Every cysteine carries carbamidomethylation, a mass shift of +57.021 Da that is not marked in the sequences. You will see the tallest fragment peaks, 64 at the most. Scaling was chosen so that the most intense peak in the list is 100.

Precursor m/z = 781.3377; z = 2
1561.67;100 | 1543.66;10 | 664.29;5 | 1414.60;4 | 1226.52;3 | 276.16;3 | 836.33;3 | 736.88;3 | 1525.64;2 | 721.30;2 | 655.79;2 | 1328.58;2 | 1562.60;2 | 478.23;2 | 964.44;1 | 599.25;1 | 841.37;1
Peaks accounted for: 276.16: y2, 478.23: y4, 721.30: y6, 836.33: y7, 964.44: y8, 1226.52: y10, 664.29: y11²⁺, 1414.60: y12, 841.37: b7, 655.79: y11-NH3²⁺, 1561.67: parent
Potential peptides:
* FSTFDKDQDSDTR, high, 99%
Formula: C65H96N18O27 | Monoisotopic mass: 1560.6692 Da | Cleavages seen: 8 of 12 | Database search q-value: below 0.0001 | Order not shown by the fragments: F4-D5, Q8-D9, S10-D11, T12-R13

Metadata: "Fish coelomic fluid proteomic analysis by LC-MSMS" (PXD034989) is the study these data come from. Protein cleavage by trypsin. Spectra were acquired on timsTOF Pro.